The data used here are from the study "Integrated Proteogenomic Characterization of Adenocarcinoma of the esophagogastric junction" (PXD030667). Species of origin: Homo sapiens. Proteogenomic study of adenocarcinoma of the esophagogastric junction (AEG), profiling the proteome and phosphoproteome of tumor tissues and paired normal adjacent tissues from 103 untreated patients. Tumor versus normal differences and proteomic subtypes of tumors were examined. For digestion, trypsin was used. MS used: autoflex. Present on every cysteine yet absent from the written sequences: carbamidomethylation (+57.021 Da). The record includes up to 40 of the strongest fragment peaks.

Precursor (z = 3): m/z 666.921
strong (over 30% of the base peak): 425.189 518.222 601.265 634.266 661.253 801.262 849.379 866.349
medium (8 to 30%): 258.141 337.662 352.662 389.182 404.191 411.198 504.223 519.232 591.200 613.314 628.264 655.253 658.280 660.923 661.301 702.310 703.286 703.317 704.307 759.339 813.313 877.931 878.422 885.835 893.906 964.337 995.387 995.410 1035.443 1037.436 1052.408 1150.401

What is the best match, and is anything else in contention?
* PMKDETFGEYS(+79.97)DNEEK (secure)

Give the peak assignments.
y4 (519.23), y5 (634.27), y6 (801.26), y7 (964.34), y9 (1150.40), y14++ (885.84), b5 (601.27), b6 (702.31), b7 (849.38), b7++ (425.19), b9 (1035.44), b9++ (518.22), y2-H2O (258.14), y6-H3PO4 (703.29), y7-H3PO4 (866.35), y8-H3PO4 (995.39), y9-H3PO4 (1052.41), b14-H3PO4++ (813.31), prec-H2O+++ (660.92), prec-NH3+++ (661.25)

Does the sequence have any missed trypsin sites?
Yes: after K3 (1 in all).